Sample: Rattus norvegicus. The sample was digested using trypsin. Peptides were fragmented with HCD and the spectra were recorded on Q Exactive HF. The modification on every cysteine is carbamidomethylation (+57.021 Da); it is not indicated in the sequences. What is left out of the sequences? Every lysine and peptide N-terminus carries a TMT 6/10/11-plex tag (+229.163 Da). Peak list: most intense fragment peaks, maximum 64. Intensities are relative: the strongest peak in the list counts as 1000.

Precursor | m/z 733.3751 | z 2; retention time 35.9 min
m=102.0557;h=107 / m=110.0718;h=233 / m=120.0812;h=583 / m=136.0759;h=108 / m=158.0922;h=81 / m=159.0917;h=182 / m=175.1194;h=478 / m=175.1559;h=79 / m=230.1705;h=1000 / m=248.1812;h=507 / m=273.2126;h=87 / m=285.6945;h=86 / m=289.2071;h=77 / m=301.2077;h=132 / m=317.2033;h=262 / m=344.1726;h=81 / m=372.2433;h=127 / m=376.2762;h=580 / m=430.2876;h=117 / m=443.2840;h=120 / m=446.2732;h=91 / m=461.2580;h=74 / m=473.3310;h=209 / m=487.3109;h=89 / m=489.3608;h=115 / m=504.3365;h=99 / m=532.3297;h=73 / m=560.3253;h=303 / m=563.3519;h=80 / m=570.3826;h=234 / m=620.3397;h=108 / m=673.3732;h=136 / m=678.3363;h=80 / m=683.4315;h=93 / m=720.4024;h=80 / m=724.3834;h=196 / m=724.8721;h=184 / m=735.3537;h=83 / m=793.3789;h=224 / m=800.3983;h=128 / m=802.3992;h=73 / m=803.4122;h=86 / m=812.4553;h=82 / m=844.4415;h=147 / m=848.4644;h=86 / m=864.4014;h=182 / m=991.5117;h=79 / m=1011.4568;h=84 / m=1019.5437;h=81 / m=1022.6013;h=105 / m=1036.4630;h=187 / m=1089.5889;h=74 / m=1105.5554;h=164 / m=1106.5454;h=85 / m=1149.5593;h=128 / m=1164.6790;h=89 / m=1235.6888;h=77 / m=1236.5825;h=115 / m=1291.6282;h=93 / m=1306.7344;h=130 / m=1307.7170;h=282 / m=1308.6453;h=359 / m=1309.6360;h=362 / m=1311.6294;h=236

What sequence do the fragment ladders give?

With m/z 733.3751 and charge 2+, the precursor has a neutral mass of 1464.736 Da.

Series: y; read from: C-terminus; start: water plus a proton (19.018):
y1 175.1194: +156.1016 = R
y ion 793.3789: +618.2595 = a stretch of undetermined residues
y ion 1036.4630: +243.0841 = a gap (could be D + Q, or E + N, or G + W, in either order)
y ion 1149.5593: +113.0963 = L/I
MH+ - last y ion: 316.18 = S with the terminal +229.16

b ions read from the N-terminal end; the starting point is a proton (1.007):
b1 317.2033: +316.1960 = S with the terminal +229.16
b2 430.2876: +113.0843 = L/I
b3 487.3109: +57.0233 = G
b ion 673.3732: +186.0623 = a gap (could be W, or A + D, or E + G, in either order)
b ion 844.4415: +171.0683 = a gap (could be G + N, in either order)
b ion 991.5117: +147.0702 = F
b ion 1105.5554: +114.0437 = N
b ion 1291.6282: +186.0728 = W
The whole peptide (MH+ - H2O) lies 156.10 above the last b ion, matching R

The steps fix SLG[186.0623][171.0683]FNWR, where a mass stands for residues that they leave open. L stands for leucine or isoleucine, which have the same mass.

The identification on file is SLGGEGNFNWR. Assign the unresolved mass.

- GE: calculated 186.064, observed 186.0623
- GN: calculated 171.064, observed 171.0683
Total: 1464.731 Da calculated, 1464.736 Da from the precursor.

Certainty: firm
Interpreted peaks: 175.1194 (y1), 793.3789 (y6), 1036.4630 (y9), 1149.5593 (y10), 317.2033 (b1), 430.2876 (b2), 487.3109 (b3), 673.3732 (b5), 844.4415 (b7), 991.5117 (b8), 1105.5554 (b9), 1291.6282 (b10), 158.0922 (y1-NH3), 344.1726 (y2-NH3), 289.2071 (a1), 724.8721 (prec-NH3++), 102.0557 (imm(E)), 120.0812 (imm(F)), 159.0917 (imm(W)), 230.1705 (intact tag)